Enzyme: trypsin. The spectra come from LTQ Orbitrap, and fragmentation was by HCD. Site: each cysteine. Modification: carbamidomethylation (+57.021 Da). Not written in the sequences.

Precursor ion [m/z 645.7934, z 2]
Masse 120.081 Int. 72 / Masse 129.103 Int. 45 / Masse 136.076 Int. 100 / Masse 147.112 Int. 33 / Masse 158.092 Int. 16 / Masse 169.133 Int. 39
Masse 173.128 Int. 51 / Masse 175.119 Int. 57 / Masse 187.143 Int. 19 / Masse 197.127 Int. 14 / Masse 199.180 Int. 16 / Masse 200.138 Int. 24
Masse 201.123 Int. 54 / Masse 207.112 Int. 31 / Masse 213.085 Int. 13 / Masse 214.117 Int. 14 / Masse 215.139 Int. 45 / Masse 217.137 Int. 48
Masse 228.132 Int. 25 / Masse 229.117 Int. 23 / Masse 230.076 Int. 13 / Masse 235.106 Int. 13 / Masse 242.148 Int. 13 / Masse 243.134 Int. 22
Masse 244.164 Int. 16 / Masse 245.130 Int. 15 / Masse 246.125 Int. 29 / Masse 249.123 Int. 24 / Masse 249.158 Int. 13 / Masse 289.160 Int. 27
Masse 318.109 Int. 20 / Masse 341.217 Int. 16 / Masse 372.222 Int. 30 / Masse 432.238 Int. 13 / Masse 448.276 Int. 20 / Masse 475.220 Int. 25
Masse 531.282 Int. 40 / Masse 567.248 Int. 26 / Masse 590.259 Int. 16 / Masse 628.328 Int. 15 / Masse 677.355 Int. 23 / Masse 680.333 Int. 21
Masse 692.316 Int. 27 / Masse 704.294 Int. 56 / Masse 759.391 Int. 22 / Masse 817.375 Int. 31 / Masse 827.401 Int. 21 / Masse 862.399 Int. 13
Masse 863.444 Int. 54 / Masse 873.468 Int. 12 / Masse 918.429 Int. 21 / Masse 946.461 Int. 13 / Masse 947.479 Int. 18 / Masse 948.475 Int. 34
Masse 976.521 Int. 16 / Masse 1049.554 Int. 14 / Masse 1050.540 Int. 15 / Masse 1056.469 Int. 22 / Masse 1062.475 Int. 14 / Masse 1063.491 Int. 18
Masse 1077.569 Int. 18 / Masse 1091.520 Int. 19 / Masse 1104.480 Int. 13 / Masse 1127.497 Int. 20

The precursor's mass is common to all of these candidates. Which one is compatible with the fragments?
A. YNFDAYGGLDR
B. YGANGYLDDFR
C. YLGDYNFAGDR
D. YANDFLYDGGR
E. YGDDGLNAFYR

Pick D, YANDFLYDGGR. Tally of matched b and y ions: 3 for A, 2 for B, 2 for C, 8 for D and 2 for E.

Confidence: 99%
Assigned peaks:
| m/z | ion |
|---|---|
| 120.081 | Imm-F |
| 136.076 | Imm-Y |
| 158.092 | y1-NH3 |
| 175.119 | y1 |
| 207.112 | a2 |
| 230.076 | int DGG |
| 235.106 | b2 |
| 289.160 | y3 |
| 567.248 | y5 |
| 680.333 | y6 |
| 827.401 | y7 |
| 1056.469 | y9 |
| 1127.497 | y10 |